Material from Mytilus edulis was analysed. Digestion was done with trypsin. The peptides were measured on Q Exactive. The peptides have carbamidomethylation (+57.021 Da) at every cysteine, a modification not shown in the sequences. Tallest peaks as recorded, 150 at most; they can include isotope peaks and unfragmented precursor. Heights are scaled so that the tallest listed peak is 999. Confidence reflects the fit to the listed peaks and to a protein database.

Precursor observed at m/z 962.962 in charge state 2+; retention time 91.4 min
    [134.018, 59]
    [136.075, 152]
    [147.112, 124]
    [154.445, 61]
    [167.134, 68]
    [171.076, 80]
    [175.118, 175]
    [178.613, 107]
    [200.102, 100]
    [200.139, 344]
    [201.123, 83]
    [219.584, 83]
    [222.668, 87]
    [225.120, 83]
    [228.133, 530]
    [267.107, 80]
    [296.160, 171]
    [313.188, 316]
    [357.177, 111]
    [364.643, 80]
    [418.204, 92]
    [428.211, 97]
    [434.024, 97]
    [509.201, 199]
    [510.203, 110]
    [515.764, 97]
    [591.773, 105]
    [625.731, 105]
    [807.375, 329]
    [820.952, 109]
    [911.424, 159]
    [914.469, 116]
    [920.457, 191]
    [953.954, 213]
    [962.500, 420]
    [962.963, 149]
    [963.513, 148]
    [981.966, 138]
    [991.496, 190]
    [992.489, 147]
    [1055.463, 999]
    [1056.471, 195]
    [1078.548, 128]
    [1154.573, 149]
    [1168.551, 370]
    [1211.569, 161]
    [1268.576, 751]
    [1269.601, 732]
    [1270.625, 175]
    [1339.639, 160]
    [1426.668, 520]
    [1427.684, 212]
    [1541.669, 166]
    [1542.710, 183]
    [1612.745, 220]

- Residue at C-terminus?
  Residue: arginine (R).

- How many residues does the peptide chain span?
  The peptide is 18 residues long.

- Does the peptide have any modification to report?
  No.

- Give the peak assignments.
  136.075 → imm(Y)
175.118 → y1
200.102 → b2
296.160 → b3-NH3
313.188 → b3
418.204 → y3
807.375 → y6
920.457 → y7
953.954 → precursor-H2O++
962.963 → precursor++
991.496 → y8
1154.573 → y9
1211.569 → y10
1339.639 → y12
1426.668 → y13
1541.669 → y14
1612.745 → y15

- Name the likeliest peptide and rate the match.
  QALADSAGGYAINFQQDR (99%)

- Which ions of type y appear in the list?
  y1, y3, y6, y7, y8, y9, y10, y12, y13, y14 and y15.